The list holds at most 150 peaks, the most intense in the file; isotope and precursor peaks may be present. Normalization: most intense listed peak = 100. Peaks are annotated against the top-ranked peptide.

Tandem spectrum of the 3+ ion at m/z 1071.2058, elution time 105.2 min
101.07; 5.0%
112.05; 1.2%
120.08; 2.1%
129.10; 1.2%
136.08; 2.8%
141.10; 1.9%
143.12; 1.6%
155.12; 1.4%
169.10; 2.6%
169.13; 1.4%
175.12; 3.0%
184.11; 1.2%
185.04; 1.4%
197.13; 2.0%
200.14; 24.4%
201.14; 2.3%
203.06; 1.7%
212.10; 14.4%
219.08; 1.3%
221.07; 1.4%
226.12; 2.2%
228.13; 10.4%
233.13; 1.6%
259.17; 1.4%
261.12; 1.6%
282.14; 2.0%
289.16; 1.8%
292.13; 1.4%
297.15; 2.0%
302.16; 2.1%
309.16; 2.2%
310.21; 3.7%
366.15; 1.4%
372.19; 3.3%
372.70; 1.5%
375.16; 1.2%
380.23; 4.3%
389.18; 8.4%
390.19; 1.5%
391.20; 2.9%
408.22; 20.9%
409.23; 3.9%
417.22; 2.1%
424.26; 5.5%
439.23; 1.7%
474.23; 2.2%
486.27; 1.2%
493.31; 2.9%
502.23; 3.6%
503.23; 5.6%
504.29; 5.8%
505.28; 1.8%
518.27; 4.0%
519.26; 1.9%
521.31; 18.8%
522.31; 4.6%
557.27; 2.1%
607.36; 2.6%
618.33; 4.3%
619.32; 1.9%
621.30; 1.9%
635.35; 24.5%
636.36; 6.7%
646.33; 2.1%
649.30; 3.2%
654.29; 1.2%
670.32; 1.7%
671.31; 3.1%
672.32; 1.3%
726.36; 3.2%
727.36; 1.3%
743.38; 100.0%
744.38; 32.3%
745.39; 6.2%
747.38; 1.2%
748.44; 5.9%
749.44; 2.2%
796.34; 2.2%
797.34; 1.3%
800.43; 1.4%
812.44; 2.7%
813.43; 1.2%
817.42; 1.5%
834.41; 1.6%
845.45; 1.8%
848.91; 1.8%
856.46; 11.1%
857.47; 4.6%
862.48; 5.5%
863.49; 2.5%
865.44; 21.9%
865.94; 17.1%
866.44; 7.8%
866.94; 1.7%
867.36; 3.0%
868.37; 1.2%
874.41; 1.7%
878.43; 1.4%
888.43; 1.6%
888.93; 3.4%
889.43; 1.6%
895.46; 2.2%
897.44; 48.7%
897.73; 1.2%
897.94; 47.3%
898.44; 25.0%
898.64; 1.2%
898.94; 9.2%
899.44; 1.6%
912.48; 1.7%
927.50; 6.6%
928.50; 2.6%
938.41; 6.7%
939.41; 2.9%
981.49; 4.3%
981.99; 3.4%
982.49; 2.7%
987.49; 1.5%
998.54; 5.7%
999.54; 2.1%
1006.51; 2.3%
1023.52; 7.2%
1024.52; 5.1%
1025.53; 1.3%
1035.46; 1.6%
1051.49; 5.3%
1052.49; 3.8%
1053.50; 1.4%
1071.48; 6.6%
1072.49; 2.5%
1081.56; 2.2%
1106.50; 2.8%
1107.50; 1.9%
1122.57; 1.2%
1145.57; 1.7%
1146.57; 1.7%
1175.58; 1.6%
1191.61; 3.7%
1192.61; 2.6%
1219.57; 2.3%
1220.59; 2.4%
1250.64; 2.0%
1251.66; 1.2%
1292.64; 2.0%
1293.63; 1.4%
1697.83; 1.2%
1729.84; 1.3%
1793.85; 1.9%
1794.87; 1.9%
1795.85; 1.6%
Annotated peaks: 175.12 is y(1) +R; 289.16 is y(2) +N; 417.22 is y(3) +Q; 518.27 is y(4) +T; 646.33 is y(5) +Q; 743.38 is y(6) +P; 372.19 is y(6) 2+; 856.46 is y(7) +I; 927.50 is y(8) +A; 998.54 is y(9) +A; 1145.57 is y(10) +M[Oxidation]; 1292.64 is y(11) +F; 848.91 is y(15) 2+; 1793.85 is y(16) +P; 897.44 is y(16) 2+; 228.13 is b(2) +[Carbamidomethyl]-AV; 439.23 is b(4) +PN; 635.35 is b(6) +PV; 748.44 is b(7) +I; 862.48 is b(8) +N; 1250.64 is b(11) +PYQ; 726.36 is y(6)-NH3; 865.44 is y(16)-CH4SO 2+; 888.43 is y(16)-H2O 2+; 888.93 is y(16)-NH3 2+; 519.26 is b(5)-NH3; 618.33 is b(6)-NH3; 845.45 is b(8)-NH3; 101.07 is a(1); 200.14 is a(2); 607.36 is a(6); 141.10 is internal-PA-CO; 169.10 is internal-PA; 169.13 is internal-VP-CO; 184.11 is internal-PN-CO; 197.13 is internal-VP; 212.10 is internal-PN; 219.08 is internal-M[Oxidation]A; 226.12 is internal-QP; 233.13 is internal-PY-CO; 261.12 is internal-PY; 282.14 is internal-PPS; 292.13 is internal-YQ; 297.15 is internal-QPA; 309.16 is internal-PNP; 310.21 is internal-PVI; 366.15 is internal-FM[Oxidation]A; 375.16 is internal-NPY; 389.18 is internal-PYQ; 408.22 is internal-VPNP; 424.26 is internal-NPVI; 502.23 is internal-PPSGY; 503.23 is internal-NPYQ; 521.31 is internal-PNPVI; 557.27 is internal-PYQPA; 649.30 is internal-PPSGYF; 120.08 is imm(F); 136.08 is imm(Y); 201.14 is a(2) isotope; 372.70 is y(6) 2+ isotope; 390.19 is internal-PYQ isotope; 409.23 is internal-VPNP isotope; 522.31 is internal-PNPVI isotope; 619.32 is b(6)-NH3 isotope; 636.36 is b(6) isotope; 727.36 is y(6)-NH3 isotope; 744.38 is y(6) isotope; 745.39 is y(6) 2nd isotope; 749.44 is b(7) isotope; 857.47 is y(7) isotope; 863.49 is b(8) isotope; 865.94 is y(16)-CH4SO 2+ isotope; 866.44 is y(16)-CH4SO 2+ 2nd isotope; 866.94 is y(16)-CH4SO 2+ 3rd isotope; 889.43 is y(16)-NH3 2+ isotope; 897.94 is y(16) 2+ isotope; 898.44 is y(16) 2+ 2nd isotope; 898.94 is y(16) 2+ 3rd isotope; 928.50 is y(8) isotope; 999.54 is y(9) isotope; 1146.57 is y(10) isotope; 1251.66 is b(11) isotope; 1794.87 is y(16) isotope
Likeliest peptide: [Carbamidomethyl]-AVPNPVINPYQPAPPSGYFM[Oxidation]AAIPQTQNR
Confidence: moderate, 70%
Neutral mass: 3210.596 Da

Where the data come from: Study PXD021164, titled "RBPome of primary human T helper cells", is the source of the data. Species: Homo sapiens. Sample details: material: CD4+ T helper cells (TH0 culture); treatment: UV crosslinking; extract: oligo-dT RNA interactome capture eluate, RNase treated. The protease here was trypsin. Instrument = Q Exactive HF; fragmentation = HCD.